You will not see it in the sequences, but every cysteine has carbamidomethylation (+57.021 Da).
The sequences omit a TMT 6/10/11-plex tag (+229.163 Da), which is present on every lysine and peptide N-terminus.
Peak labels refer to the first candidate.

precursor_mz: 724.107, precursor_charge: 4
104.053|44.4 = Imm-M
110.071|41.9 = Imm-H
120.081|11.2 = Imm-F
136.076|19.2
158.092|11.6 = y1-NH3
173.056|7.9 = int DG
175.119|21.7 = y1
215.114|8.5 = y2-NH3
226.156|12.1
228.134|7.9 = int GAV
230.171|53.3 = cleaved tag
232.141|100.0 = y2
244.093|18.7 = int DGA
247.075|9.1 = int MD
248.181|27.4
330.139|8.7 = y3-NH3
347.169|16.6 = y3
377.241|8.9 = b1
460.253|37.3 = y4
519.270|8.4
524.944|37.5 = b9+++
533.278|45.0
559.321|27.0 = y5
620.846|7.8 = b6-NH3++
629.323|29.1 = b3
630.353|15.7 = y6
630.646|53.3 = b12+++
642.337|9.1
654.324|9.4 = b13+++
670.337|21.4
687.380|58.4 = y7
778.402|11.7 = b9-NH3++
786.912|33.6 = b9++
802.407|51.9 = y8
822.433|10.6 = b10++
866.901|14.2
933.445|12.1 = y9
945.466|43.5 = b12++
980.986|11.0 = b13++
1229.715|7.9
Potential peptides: {"FHDKRDAEDAMDAMDGAVLDGR": "confident"}
Mods: only the fixed ones
Monoisotopic mass: 2892.3900 Da
Intensity explained: 83%
Protein: Serine/arginine-rich splicing factor 2 (Srsf2, Q62093)
Protein positions: 62-83
Species: Mus musculus
Observed mass: 2892.399 Da

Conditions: The sample material stems from Mus musculus. Conditions of this sample: strain: C3H/10T1/2; material: cell lysate; extract: 4xS1m aptamer RNA pulldown, RNase A eluate. The protease used was trypsin. Mass spectrometer LTQ Orbitrap Elite, fragmentation HCD.